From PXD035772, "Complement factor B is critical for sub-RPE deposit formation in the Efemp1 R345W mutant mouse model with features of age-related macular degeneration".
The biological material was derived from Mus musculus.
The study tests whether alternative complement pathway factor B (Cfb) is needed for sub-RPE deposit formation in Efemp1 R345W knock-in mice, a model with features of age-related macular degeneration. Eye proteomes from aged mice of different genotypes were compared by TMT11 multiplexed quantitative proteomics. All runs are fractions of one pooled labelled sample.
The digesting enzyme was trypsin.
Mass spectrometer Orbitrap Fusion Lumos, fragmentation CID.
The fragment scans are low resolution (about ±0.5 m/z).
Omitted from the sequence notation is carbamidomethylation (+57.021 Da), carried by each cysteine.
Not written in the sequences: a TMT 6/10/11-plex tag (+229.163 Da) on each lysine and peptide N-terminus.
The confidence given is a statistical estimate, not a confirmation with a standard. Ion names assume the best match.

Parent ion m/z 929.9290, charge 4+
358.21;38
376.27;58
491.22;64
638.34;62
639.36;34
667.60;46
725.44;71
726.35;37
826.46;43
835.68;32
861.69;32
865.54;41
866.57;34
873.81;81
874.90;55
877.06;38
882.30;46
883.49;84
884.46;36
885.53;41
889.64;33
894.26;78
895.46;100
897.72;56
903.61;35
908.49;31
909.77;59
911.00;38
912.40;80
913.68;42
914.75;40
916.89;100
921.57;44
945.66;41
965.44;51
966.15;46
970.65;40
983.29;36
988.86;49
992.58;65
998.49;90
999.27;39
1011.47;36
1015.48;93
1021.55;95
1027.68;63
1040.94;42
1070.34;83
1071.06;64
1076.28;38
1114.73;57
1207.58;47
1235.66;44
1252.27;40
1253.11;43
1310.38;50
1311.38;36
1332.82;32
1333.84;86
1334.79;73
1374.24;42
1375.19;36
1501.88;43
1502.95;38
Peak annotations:
376.27	y1 +K
491.22	y2 +D
638.34	y3 +F
725.44	y4 +S
826.46	y5 +T
883.49	y6 +G
970.65	y7 +S
1310.38	b20++
1374.24	b21++ +Q
639.36	y3 iso1
726.35	y4 iso1
884.46	y6 iso1
Hits:
* MTVAHM(ox)WFDN(deam)QIHEADTTEDQSGTSFDK | less likely, 35%
* M(ox)TVAHMWFDN(deam)QIHEADTTEDQSGTSFDK | less likely, 25%
* M(ox)TVAHMWFDNQIHEADTTEDQSGTSFDK with an M+1 precursor | less likely, 5%
* M(ox)TVAHMWFDNQ(deam)IHEADTTEDQSGTSFDK | less likely, 5%
Measured neutral mass: 3715.687 Da